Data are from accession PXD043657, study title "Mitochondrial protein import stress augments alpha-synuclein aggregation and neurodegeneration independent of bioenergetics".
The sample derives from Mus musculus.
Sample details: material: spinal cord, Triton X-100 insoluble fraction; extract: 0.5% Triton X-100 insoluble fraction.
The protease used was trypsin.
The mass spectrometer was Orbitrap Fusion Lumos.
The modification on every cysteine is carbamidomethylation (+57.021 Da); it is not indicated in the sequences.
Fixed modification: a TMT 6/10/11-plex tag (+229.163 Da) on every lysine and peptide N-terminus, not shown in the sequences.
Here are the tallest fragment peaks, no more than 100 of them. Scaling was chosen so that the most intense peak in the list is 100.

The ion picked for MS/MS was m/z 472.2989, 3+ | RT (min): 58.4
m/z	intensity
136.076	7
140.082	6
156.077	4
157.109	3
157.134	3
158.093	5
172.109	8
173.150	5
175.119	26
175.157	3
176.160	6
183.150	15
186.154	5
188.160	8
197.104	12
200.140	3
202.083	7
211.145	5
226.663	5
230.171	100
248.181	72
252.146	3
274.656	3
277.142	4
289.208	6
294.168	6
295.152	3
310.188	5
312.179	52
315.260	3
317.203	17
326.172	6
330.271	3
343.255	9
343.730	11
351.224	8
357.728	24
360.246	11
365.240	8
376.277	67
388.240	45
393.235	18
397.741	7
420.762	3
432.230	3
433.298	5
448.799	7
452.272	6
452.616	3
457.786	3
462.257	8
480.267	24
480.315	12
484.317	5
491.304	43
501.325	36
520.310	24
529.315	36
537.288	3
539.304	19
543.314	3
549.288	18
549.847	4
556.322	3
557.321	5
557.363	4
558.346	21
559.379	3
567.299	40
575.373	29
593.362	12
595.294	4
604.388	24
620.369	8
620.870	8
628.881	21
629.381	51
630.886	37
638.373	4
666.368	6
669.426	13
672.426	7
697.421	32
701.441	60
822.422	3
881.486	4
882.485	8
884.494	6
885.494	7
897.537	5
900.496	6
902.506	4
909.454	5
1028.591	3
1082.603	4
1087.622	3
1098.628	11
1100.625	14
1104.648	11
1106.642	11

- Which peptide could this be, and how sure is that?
  SALGRPLDK, very high

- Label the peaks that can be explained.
  376.28 -> y1 | 491.30 -> y2 | 604.39 -> y3 | 701.44 -> y4 | 351.22 -> y4^2+ | 457.79 -> y6^2+ | 549.85 -> y8^2+ | 317.20 -> b1 | 388.24 -> b2 | 501.33 -> b3 | 558.35 -> b4 | 357.73 -> b5^2+ | 520.31 -> b8^2+ | 420.76 -> y5-NH3^2+ | 897.54 -> y6-NH3 | 697.42 -> b5-NH3 | 397.74 -> b6-NH3^2+ | 289.21 -> a1 | 360.25 -> a2 | 326.17 -> internal-PLD | 230.17 -> intact tag

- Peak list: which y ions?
  y1, y2, y3, y4, y6 and y8.

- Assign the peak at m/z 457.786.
  The identity of the m/z 457.786 peak is y6^2+: the last 6 residues (GRPLDK), charge 2+.

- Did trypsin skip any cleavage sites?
  None.

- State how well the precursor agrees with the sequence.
  That is an error of +2.8 ppm, since the calculated m/z is 472.2976.